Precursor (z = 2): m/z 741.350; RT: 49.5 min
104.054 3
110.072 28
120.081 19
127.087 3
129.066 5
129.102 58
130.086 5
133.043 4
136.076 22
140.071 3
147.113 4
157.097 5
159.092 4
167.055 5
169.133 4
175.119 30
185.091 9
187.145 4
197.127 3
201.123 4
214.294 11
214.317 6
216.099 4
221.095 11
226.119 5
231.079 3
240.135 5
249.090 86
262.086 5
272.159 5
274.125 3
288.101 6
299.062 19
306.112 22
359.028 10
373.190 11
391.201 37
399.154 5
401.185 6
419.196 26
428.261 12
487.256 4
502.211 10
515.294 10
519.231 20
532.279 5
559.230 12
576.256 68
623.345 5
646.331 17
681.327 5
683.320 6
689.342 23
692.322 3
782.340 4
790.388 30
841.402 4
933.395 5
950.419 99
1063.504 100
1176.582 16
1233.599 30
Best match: M[Oxidation]TGIIC[Carbamidomethyl]TIGPSC[Carbamidomethyl]R (confidence 0.99)
Chemical formula: C59H104N18O20S3; Explained intensity: 67%; Stretches of unproven order: M1-T2, P10-C12
What each peak is: 175.119 [y1]; 519.231 [y4]; 576.256 [y5]; 689.342 [y6]; 790.388 [y7]; 950.419 [y8]; 1063.504 [y9]; 1176.582 [y10]; 1233.599 [y11]; 249.090 [b2]; 306.112 [b3]; 419.196 [b4]; 532.279 [b5]; 502.211 [y4-NH3]; 559.230 [y5-NH3]; 933.395 [y8-NH3]; 185.091 [b2-CH4SO]; 231.079 [b2-H2O]; 288.101 [b3-H2O]; 401.185 [b4-H2O]; 221.095 [a2]; 391.201 [a4]; 262.086 [int(C[Carbamidomethyl]T)]; 272.159 [int(TGI)]; 104.054 [M immonium]; 133.043 [C(cam) immonium]

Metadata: The sample material stems from Dreissena polymorpha. The protein sample was treated with trypsin for digestion. Analysis was carried out on Q Exactive HF.